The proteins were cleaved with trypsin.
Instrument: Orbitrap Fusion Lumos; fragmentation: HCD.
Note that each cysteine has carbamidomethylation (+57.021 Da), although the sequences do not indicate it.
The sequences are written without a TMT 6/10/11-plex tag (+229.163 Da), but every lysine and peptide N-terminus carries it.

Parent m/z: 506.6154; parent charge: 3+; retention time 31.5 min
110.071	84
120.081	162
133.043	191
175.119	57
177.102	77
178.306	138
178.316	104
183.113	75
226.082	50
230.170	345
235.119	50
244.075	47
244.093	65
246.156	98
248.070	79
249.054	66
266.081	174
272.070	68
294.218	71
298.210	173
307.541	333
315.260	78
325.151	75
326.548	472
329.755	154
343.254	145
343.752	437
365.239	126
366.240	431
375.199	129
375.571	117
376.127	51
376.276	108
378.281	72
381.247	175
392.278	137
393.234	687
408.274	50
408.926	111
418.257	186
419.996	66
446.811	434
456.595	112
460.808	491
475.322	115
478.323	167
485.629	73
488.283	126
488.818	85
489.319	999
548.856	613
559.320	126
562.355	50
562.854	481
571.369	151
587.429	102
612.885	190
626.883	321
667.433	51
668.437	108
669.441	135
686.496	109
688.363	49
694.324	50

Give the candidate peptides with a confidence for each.
KVPHGFQCS
Assignment confidence: 99%

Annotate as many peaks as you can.
immonium H: 110.071
immonium F: 120.081
immonium C(cam): 133.043
cleaved tag: 230.170
y(2)-H2O: 248.070
y(2): 266.081
b(1)(2+): 294.218
b(2)(2+): 343.752
y(3)-H2O: 376.127
b(3)(2+): 392.278
b(4)(2+): 460.808
b(5)(2+): 489.319
b(6)(2+): 562.854
b(1): 587.429
b(7)(2+): 626.883
b(2): 686.496